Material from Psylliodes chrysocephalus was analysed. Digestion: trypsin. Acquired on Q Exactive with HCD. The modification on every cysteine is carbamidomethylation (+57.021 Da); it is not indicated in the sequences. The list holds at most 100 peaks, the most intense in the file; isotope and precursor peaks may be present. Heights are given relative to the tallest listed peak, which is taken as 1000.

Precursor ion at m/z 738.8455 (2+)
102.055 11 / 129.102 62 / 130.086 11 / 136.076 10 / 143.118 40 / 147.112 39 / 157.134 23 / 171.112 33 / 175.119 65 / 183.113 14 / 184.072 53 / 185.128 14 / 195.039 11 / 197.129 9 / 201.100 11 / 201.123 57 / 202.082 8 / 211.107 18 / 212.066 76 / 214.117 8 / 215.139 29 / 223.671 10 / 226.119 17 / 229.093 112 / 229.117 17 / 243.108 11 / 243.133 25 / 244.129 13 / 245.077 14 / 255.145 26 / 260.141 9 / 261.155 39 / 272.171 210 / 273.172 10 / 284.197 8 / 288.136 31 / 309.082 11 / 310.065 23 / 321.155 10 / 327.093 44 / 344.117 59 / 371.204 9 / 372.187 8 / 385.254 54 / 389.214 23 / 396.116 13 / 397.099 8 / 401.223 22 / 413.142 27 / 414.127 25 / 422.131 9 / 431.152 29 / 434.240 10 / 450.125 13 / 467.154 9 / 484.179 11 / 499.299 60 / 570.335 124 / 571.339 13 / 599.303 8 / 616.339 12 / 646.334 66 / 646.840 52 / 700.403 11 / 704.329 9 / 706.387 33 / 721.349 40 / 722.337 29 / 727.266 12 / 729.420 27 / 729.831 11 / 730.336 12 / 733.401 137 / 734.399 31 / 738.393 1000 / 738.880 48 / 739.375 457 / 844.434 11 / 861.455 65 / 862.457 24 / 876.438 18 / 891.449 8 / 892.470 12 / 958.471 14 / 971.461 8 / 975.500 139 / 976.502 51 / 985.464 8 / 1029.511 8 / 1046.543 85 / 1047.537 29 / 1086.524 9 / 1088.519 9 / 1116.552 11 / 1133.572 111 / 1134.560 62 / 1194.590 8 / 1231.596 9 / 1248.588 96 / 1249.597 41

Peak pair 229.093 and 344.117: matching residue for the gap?
A difference of 115.024 is observed; it matches aspartate (D), residue mass 115.027.

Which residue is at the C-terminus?
Arginine (R).

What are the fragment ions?
ion	m/z
y2	272.171
y8	975.500
y6	733.401
y5	570.335
b2	229.093
y10	1133.572
y11	1248.588
y9	1046.543
b2-NH3	212.066
y1	175.119
y7	861.455
y4	499.299
b3	344.117
y3	385.254
y8 isotope	976.502
b3-NH3	327.093
y11 isotope	1249.597
y6 isotope	734.399
y9 isotope	1047.537
b4	431.152
b4-H2O	413.142
y2-NH3	255.145
b4-NH3	414.127
y7 isotope	862.457
y8-NH3	958.471
y5 isotope	571.339
b7-NH3	727.266
prec-NH3(2+)	730.336
a2	201.100
b5-H2O	484.179
NQ internal	243.108
prec-H2O(2+)	729.831
y7-NH3	844.434
y10-NH3	1116.552
y2 isotope	273.172
immonium Y	136.076
y9-NH3	1029.511

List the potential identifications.
NNDSANQYANLPR (prob. 99%)

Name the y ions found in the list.
y1, y2, y3, y4, y5, y6, y7, y8, y9, y10 and y11.

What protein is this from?
LIM zinc-binding domain-containing protein (PSYICH_LOCUS14485, A0A9P0GM57), residues 107 to 119.

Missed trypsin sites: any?
None were missed.